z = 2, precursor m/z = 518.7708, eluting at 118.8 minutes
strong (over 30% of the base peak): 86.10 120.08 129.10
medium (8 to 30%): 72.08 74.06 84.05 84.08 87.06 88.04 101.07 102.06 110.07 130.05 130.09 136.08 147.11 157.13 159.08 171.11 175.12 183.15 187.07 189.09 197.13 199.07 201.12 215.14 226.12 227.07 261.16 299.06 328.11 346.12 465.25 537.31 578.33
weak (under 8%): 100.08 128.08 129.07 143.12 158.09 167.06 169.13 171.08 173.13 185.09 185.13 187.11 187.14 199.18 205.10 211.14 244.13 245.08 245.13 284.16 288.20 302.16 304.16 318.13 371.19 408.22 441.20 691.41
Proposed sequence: (ac)-SDTILGFNK
Confidence: near certain
Error: +3.2 ppm | Intensity explained: 59% | Protein's organism: Caenorhabditis elegans
Peak annotations:
74.06 → imm(T)
84.08 → imm(K-NH3)
86.10 → imm(L/I)
87.06 → imm(N)
88.04 → imm(D)
102.06 → a1
120.08 → imm(F)
129.10 → y1-H2O
130.05 → b1
130.09 → y1-NH3
143.12 → internal LG-CO
147.11 → y1
171.11 → internal LG
187.14 → internal TI-CO
197.13 → internal TI-H2O
205.10 → internal GF
215.14 → internal TI
227.07 → b2-H2O
244.13 → y2-NH3
245.08 → b2
261.16 → y2
318.13 → a3
328.11 → b3-H2O
346.12 → b3
408.22 → y3
441.20 → b4-H2O
465.25 → y4
578.33 → y5
691.41 → y6

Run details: Organisms in this study: Caenorhabditis elegans and Homo sapiens. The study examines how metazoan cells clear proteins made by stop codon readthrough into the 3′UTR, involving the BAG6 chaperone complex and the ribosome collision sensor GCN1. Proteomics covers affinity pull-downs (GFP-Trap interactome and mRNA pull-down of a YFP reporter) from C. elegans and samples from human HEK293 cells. Protease: trypsin. Acquisition details: instrument Q Exactive HF, fragmentation HCD.